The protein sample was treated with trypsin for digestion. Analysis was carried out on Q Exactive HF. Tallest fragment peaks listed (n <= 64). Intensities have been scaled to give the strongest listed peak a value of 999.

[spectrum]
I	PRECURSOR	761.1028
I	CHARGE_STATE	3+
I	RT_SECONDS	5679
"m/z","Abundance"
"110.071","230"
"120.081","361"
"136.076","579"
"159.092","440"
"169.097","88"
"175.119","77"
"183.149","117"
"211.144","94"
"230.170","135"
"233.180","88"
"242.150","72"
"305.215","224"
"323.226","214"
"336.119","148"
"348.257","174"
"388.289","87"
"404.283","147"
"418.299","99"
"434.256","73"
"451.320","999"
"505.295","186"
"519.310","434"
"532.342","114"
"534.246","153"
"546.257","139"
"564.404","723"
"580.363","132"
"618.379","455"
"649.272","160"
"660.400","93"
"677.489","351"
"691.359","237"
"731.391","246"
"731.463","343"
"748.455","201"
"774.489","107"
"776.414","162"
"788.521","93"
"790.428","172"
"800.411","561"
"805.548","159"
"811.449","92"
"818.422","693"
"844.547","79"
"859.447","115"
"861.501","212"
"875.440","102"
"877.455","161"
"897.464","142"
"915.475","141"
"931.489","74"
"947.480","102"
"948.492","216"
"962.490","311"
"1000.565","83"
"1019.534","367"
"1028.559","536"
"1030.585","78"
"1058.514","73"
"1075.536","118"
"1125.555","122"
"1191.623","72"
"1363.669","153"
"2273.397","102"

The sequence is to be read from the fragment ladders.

The precursor at m/z 761.1028, charge 3+, has a neutral mass of 2280.287 Da.

Start at 19.018 (water plus a proton) and follow the y series from the C-terminus:
y1 451.320: +432.302 = K(+304.21)
y2 564.404: +113.084 = L/I
y3 677.489: +113.085 = L/I
y4 805.548: +128.059 = Q
From the last y ion to the intact peptide (MH+): 1475.75 = a gap, not read here

The b-ion series, read from the N-terminus, with a start of 1.007 (one proton):
b1 404.283: +403.276 = V with the terminal +304.21
b2 519.310: +115.027 = D
b4 731.391: +212.081 = a gap consistent with D + P
b5 818.422: +87.031 = S
b6 915.475: +97.053 = P
b7 1028.559: +113.084 = L/I
b8 1191.623: +163.064 = Y
b10 1363.669: +172.046 = a gap consistent with D + G

From b 1363.669, y 805.548 and the neutral mass: 113.08 = L/I

Partial sequence: (+304.21)-VD[gap 212.081]SPLY[gap 172.046]LQLLK(+304.21). L is written for L/I.

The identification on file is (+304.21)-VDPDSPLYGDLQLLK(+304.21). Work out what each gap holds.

- PD: calculated 212.080, observed 212.081
- GD: calculated 172.048, observed 172.046
Peptide mass: 2280.286 Da (calculated).

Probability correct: 0.99
Annotation: 136.076 (Y immonium), 183.149 (internal-PL-CO), 211.144 (internal-PL), 242.150 (internal-LQ), 305.215 (cleaved tag), 336.119 (internal-YGD), 404.283 (b1), 451.320 (y1), 519.310 (b2), 546.257 (internal-PLYGD), 564.404 (y2), 677.489 (y3), 731.391 (b4), 788.521 (y4-NH3), 800.411 (b5-H2O), 805.548 (y4), 818.422 (b5), 897.464 (b6-H2O), 915.475 (b6), 1000.565 (a7), 1028.559 (b7), 1191.623 (b8), 1363.669 (b10)
Likely also present: (+304.21)-EQEVSAAWQALLDAC(+57.02)AGR (3+), giving 175.119 (y1), 534.246 (y5), 649.272 (y6), 691.359 (b3), 790.428 (b4), 875.440 (y8), 877.455 (b5), 948.492 (b6), 1019.534 (b7)